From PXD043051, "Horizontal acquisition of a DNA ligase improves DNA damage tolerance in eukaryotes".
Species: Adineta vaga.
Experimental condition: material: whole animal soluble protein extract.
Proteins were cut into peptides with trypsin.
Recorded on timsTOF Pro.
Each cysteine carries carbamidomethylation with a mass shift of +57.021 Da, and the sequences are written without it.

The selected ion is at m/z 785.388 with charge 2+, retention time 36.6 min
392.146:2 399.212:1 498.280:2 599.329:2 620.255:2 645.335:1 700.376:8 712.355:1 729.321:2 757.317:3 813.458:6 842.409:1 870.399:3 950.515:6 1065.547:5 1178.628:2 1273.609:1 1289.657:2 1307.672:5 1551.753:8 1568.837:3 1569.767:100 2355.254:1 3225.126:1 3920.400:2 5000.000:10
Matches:
1. FDELDHLTTVHSR (50%)
2. FDEIDHLTTVHSR (50%)
Neutral mass: 1568.761 Da
Ions assigned (best match):
ion	m/z
prec	1569.77
y6	700.38
y7	813.46
y8	950.52
y11	1307.67
y9	1065.55
b6	757.32
b7	870.40
y10	1178.63
y11-H2O	1289.66
a6	729.32
b3	392.15
b5	620.26
y5	599.33
y4	498.28
y3	399.21
y11-H2O²⁺	645.34
a7	842.41